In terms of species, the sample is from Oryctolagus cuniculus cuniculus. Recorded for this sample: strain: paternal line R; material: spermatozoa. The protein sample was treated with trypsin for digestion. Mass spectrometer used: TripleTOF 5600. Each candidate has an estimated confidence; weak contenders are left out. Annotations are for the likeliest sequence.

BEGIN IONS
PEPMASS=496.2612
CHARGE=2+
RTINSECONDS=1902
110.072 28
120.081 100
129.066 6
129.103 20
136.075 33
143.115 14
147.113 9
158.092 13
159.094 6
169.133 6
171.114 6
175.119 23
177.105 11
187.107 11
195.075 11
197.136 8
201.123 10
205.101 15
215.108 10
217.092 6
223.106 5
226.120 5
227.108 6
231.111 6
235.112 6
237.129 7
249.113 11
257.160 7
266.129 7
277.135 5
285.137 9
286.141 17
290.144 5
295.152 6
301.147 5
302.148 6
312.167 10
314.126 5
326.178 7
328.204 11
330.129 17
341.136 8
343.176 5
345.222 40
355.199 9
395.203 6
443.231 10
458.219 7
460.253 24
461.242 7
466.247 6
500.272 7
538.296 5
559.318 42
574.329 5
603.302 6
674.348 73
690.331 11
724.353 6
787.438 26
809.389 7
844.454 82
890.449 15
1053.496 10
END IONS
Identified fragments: 175.119 is y(1), 345.222 is y(3), 460.253 is y(4), 559.318 is y(5), 674.348 is y(6), 787.438 is y(7), 844.454 is y(8), 205.101 is b(2), 158.092 is y(1)-NH3, 257.160 is y(2)-NH3, 328.204 is y(3)-NH3, 443.231 is y(4)-NH3, 177.105 is a(2), 171.114 is int GL, 286.141 is int GLD, 330.129 is int DVD, 120.081 is imm(F)
ID: FGLDVDAVR [confident, 99%]
Molecular formula: C44H70N12O14 | Backbone bonds with an ion: 7 of 8 | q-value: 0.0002 | Protein: Spermatogenesis-associated protein 20 (SPATA20, A0A5F9DA65) | Residues: 473-481 | Measured neutral mass: 990.508 Da